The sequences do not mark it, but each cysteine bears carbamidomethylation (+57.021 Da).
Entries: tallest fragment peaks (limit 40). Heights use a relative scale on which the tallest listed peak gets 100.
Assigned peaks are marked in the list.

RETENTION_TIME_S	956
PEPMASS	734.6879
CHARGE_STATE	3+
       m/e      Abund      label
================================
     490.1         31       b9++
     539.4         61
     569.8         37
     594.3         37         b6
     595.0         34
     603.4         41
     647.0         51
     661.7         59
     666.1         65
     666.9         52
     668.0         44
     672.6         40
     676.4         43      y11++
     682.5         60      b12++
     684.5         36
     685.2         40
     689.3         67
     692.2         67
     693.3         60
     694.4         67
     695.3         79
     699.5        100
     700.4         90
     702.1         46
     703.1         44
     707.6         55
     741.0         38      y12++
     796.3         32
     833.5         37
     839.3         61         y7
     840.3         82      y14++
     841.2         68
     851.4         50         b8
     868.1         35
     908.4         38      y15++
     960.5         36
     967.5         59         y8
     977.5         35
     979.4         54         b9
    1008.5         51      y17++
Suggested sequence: ADAEK[Label:13C(6)15N(2)]AQEQQQQM[Oxidation]AELHSK[Label:13C(6)15N(2)]
Estimated confidence: secure, 99%
PTMs: a heavy SILAC label on K5, oxidation on M13 and a heavy SILAC label on K19 | Molecular formula: C76[13C]12H144N24[15N]4O35S | Monoisotopic mass: 2201.0354 Da | Precursor error: +3.0 ppm | Intensity explained: 29% | Cleavages seen: 9 of 18 | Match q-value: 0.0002 | Protein: Ribosome-binding protein 1 (RRBP1, Q9P2E9) | Protein's organism: Homo sapiens | Neutral mass: 2201.042 Da

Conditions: Organism(s): Homo sapiens. SILAC-labelled (light/medium/heavy) RPE-1 cells lysed in NP40 buffer; GFP nanotrap immunoisolation; pooled beads eluted in LDS buffer; SDS-PAGE separation; LC-MS/MS on LTQ Orbitrap Velos. Conditions of this sample: strain: RPE-1; material: cell lysate; extract: GFP nanotrap immunoprecipitation; silac channels: GFP (light), GFP-SNX3 (medium), GFP-SNX12 (heavy). Digested with trypsin. The instrument was LTQ Orbitrap Velos, and the fragmentation method was CID. Expect fragment mass errors of up to 0.5 m/z.